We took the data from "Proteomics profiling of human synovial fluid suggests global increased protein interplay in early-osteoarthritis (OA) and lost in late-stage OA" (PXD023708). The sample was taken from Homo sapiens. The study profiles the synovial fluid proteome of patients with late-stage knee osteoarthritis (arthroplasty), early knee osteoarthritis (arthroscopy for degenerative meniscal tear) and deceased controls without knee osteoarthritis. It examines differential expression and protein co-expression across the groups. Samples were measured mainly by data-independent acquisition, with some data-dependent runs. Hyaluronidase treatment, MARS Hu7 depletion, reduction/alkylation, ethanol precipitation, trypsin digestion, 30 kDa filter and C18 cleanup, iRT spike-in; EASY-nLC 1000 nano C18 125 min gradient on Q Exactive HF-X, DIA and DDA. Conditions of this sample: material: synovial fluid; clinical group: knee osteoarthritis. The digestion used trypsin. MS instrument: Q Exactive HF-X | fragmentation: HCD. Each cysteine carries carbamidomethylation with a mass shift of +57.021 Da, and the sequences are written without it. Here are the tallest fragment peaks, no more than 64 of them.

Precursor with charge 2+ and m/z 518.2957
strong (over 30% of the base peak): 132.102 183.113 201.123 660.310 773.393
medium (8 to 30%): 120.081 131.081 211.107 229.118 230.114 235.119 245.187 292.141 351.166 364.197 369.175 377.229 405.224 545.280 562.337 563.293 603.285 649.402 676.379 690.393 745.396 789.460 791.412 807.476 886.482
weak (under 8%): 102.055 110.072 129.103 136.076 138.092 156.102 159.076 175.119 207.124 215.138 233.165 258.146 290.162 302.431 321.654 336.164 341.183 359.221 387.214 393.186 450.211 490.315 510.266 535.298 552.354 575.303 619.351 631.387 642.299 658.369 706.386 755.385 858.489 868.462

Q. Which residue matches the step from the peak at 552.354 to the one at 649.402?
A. The difference is 97.048, which corresponds to proline (P), residue mass 97.053.

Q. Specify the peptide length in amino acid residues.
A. 10 residues long.

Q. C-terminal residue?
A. Leucine or isoleucine, i.e. L/I.

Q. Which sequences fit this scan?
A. {"EVGTPHGIIL": 0.99}

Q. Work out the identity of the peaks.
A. 102.055 a1 | 110.072 Imm-H | 131.081 internal-GT-CO | 132.102 y1 | 159.076 internal-GT | 201.123 a2 | 207.124 internal-PH-CO | 211.107 b2-H2O | 229.118 b2 | 235.119 internal-PH | 245.187 y2 | 258.146 a3 | 292.141 internal-PHG | 369.175 b4-H2O | 393.186 internal-GTPH | 405.224 internal-PHGI | 552.354 y5 | 603.285 b6-H2O | 649.402 y6 | 660.310 b7-H2O | 773.393 b8-H2O | 789.460 y8-H2O | 791.412 b8 | 807.476 y8 | 886.482 b9-H2O

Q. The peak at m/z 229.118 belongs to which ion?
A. The annotation at m/z 229.118 is b2, which stands for the first 2 residues (EV), charge 1+.

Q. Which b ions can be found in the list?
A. b2 and b8.

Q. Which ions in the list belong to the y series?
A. y1, y2, y5, y6 and y8.